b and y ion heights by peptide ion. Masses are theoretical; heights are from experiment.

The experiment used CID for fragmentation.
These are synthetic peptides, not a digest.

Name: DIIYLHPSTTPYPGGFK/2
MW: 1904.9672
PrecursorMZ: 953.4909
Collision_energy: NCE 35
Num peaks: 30
342.202 50 b3
505.266 250 b4
527.764 20 y10 2+
576.290 20 y11 2+
618.350 110 b5
644.820 60 y12 2+
668.340 20 y6
701.356 30 b12 2+
749.882 30 b13 2+
755.409 300 b6
765.393 110 y7
782.893 120 y14 2+
806.904 10 b15 2+
839.435 80 y15 2+
852.461 290 b7
866.441 50 y8
880.438 10 b16 2+
895.977 90 y16 2+
939.493 20 b8
967.488 10 y9
1040.541 20 b9
1054.520 80 y10
1141.589 60 b10
1151.573 999 y11
1288.632 260 y12
1401.716 200 y13
1555.779 10 b14
1564.779 40 y14
1612.801 10 b15
1759.869 20 b16

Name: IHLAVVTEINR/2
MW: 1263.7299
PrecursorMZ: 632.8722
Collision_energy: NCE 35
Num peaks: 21
251.150 509 b2
289.162 50 y2
316.672 10 y5 2+
364.234 480 b3
402.246 210 y3
415.740 20 y7 2+
435.271 210 b4
451.259 20 y8 2+
507.801 20 y9 2+
531.289 130 y4
534.340 529 b5
545.816 20 b10 2+
576.330 310 y10 2+
731.405 569 y6
734.456 90 b7
830.473 420 y7
863.499 70 b8
901.510 719 y8
976.583 60 b9
1014.594 999 y9
1090.625 30 b10

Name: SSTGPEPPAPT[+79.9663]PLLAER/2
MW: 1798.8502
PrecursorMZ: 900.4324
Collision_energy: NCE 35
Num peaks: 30
304.162 50 y2
333.140 20 b4
375.199 120 y3
488.283 110 y4
524.265 70 y9 2+
559.236 150 b6
572.792 180 y10 2+
601.367 10 y5
621.318 889 y11 2+
656.289 30 b7
685.839 30 y12 2+
698.420 410 y6
734.366 110 y13 2+
753.341 30 b8
762.877 260 y14 2+
813.400 220 y15 2+
824.378 420 b9
856.916 50 y16 2+
879.434 70 y7
921.431 20 b10
976.486 549 y8
1047.523 80 y9
1102.445 50 b11
1144.576 120 y10
1199.498 30 b12
1241.629 999 y11
1312.582 50 b13
1425.666 90 b14
1496.703 20 b15
1625.793 40 y15

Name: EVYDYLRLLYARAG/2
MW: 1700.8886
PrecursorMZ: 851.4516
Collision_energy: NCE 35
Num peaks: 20
374.215 50 y4
516.819 20 y9 2+
537.278 90 y5
598.351 999 y10 2+
650.362 90 y6
655.864 40 y11 2+
670.272 10 b5
737.396 40 y12 2+
763.446 150 y7
778.417 220 b12 2+
783.356 30 b6
786.930 330 y13 2+
813.936 30 b13 2+
939.457 40 b7
1032.631 20 y9
1052.541 30 b8
1165.625 70 b9
1310.722 30 y11
1328.688 40 b10
1399.726 30 b11

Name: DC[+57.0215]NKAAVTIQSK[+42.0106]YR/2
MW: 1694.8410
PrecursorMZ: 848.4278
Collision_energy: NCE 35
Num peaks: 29
276.065 70 b2
338.182 30 y2
390.108 40 b3
508.288 60 y3
518.203 90 b4
518.793 20 y8 2+
554.311 30 y9 2+
589.240 230 b5
589.830 50 y10 2+
595.320 200 y4
653.878 130 y11 2+
660.277 160 b6
710.899 100 y12 2+
723.378 340 y5
759.345 450 b7
790.914 619 y13 2+
836.462 200 y6
860.393 30 b8
937.510 999 y7
973.477 80 b9
1036.579 529 y8
1101.536 70 b10
1107.616 899 y9
1178.653 859 y10
1188.568 20 b11
1306.748 50 y11
1358.673 30 b12
1420.791 20 y12
1521.737 20 b13